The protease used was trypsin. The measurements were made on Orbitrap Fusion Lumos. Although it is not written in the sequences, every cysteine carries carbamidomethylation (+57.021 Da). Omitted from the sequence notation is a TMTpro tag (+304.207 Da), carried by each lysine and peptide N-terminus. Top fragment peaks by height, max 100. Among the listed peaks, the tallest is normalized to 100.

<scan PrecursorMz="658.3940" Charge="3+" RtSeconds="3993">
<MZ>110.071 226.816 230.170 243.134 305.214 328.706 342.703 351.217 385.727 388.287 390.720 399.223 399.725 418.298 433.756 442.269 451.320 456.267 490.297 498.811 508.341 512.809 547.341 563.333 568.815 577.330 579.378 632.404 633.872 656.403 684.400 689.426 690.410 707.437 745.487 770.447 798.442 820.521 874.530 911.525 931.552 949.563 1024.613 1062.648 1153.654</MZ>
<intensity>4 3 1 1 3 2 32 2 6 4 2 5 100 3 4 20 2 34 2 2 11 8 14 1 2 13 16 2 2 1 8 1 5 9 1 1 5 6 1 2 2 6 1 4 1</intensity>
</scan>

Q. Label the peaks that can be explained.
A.
| m/z | ion |
|---|---|
| 110.071 | imm(H) |
| 243.134 | IE internal |
| 305.214 | whole tag |
| 342.703 | b3++ |
| 390.720 | b4-H2O++ |
| 399.725 | b4++ |
| 418.298 | b1 |
| 456.267 | b5++ |
| 508.341 | y2 |
| 512.809 | b6++ |
| 547.341 | b2 |
| 568.815 | b7-NH3++ |
| 577.330 | b7++ |
| 579.378 | y3 |
| 632.404 | QAK internal |
| 633.872 | b8++ |
| 656.403 | a3 |
| 684.400 | b3 |
| 689.426 | y4-H2O |
| 690.410 | y4-NH3 |
| 707.437 | y4 |
| 745.487 | LQAK internal |
| 770.447 | a4 |
| 798.442 | b4 |
| 820.521 | y5 |
| 911.525 | b5 |
| 931.552 | y6-H2O |
| 949.563 | y6 |
| 1024.613 | b6 |
| 1062.648 | y7 |
| 1153.654 | b7 |

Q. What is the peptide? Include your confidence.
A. LEHNIIELQAKG - 0.99

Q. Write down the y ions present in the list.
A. y2, y3, y4, y5, y6 and y7.